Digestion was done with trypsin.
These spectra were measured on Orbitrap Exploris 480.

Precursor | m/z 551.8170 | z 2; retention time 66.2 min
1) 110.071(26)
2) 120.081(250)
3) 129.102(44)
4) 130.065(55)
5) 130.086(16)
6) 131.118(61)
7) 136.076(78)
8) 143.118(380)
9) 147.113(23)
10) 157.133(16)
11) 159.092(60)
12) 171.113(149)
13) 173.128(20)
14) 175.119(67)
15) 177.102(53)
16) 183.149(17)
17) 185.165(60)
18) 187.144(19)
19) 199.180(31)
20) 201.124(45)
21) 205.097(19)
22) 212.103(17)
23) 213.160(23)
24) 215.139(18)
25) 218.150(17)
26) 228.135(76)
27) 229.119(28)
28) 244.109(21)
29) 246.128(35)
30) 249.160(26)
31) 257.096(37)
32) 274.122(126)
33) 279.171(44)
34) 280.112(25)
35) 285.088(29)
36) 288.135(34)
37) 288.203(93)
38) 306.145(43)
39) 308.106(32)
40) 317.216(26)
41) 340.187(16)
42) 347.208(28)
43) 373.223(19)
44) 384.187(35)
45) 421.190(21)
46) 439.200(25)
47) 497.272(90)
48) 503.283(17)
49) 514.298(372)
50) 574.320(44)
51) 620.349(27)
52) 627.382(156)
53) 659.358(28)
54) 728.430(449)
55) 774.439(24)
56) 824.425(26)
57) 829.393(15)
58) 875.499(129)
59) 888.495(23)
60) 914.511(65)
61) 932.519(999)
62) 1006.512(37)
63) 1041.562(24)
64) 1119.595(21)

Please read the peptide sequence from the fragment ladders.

For the precursor at m/z 551.8170 in charge state 2+, the neutral mass is 1101.619 Da.

y series, read from the C-terminus, starting from water plus a proton (19.018):
y1 175.119: +156.101 = R
y2 288.203: +113.084 = L/I
y4 514.298: +226.095 = a gap that may be E + P (this step gives no order)
y5 627.382: +113.084 = L/I
y6 728.430: +101.048 = T
y7 875.499: +147.069 = F
y8 932.519: +57.020 = G
Remaining mass between the last y ion and MH+: 170.11 = a gap that may be A + V, or G + L/I (this step gives no order)

Beginning at a proton (1.007), read the b ions from the N-terminus:
b2 171.113: +170.106 = a gap that may be A + V, or G + L/I (this step gives no order)
b3 228.135: +57.022 = G

These singly charged ions give only part of the sequence: [gap 170.106]GFTL[gap 226.095]LR. L stands for leucine or isoleucine, which have the same mass.

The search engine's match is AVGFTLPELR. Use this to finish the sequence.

Gap 170.106 -> AV (170.106)
Gap 226.095 -> PE (226.095)
Calculated mass 1101.618 Da; observed 1101.619 Da.

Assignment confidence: 0.99
What each peak is: 175.12 (y1 +R), 288.20 (y2 +L), 514.30 (y4 +PE), 627.38 (y5 +L), 728.43 (y6 +T), 875.50 (y7 +F), 932.52 (y8 +G), 171.11 (b2 +AV), 228.14 (b3 +G), 497.27 (y4-17), 914.51 (y8-18), 143.12 (a2), 177.10 (internal-GF-28), 187.14 (internal-TL-28), 205.10 (internal-GF), 215.14 (internal-TL), 288.14 (internal-GFT-18), 306.15 (internal-GFT), 340.19 (internal-LPE), 120.08 (imm F)